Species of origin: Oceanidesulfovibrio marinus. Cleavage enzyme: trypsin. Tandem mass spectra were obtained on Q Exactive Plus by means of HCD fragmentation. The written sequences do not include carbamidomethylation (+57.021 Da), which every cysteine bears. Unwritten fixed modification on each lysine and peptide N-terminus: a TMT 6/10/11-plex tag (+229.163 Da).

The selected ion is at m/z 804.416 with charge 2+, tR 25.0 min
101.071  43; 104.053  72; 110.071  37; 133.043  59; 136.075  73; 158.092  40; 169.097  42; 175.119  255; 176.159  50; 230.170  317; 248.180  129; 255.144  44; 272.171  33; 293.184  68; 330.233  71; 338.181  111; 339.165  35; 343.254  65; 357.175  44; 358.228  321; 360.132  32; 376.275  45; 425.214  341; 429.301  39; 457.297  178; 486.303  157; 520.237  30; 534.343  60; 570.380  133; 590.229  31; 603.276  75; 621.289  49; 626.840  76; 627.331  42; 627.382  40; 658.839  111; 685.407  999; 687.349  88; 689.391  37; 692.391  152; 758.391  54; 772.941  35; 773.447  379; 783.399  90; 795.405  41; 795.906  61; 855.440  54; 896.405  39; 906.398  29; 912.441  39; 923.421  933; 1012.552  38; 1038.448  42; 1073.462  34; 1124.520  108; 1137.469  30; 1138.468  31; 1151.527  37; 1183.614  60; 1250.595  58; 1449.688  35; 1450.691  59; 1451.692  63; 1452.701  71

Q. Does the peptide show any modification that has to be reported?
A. No, there is none to report.

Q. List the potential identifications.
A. QVLDPTGAGDSYR (99%)

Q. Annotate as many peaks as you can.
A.
mz,ion
101.07,imm(Q)
136.08,imm(Y)
158.09,y1-17
175.12,y1
230.17,cleaved tag
330.23,a1
338.18,y2
358.23,b1
425.21,y3
429.30,a2
457.30,b2
570.38,b3
685.41,b4
795.41,precursor-18(2+)
795.91,precursor-17(2+)
906.40,y9-17
923.42,y9
1038.45,y10
1151.53,y11
1183.61,b10
1250.60,y12

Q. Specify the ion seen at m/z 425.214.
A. Peak at m/z 425.214, assigned y3: the last 3 residues (SYR), charge 1+.

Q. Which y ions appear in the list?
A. y1, y2, y3, y9, y10, y11 and y12.

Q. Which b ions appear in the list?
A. b1, b2, b3, b4 and b10.